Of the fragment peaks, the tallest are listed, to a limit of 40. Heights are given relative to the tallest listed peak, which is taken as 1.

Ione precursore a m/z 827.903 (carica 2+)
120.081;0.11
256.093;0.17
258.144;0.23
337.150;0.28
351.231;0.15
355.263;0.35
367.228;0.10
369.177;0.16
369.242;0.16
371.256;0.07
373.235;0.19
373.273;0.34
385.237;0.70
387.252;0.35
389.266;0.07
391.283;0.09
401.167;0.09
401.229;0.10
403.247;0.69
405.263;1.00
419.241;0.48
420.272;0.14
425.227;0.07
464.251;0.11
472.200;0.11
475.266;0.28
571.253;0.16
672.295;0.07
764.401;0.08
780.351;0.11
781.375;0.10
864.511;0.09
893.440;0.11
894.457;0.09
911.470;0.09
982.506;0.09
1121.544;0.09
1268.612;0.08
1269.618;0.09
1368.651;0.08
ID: (+57.02)-DTLFDLLDSNPGYK
Estimated probability: 25%
Lower-ranked matches: D(+57.02)TLFDLLDSNPGYK - 10%
The site of the modification is ambiguous.
Neutral mass: 1653.791 Da
Peak annotations, taking the likeliest candidate: 120.081 imm. F, 256.093 b2-H2O+, 369.177 b3-H2O+, 464.251 y4+, 780.351 y7+, 893.440 y8+, 1121.544 y10+, 1268.612 y11+, 1269.618 y11+ isotope

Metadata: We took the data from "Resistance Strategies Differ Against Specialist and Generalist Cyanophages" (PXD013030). Conditions of this sample: organism: Synechococcus; treatment: uninfected. Cleaved with trypsin. These are HCD spectra acquired on Q Exactive.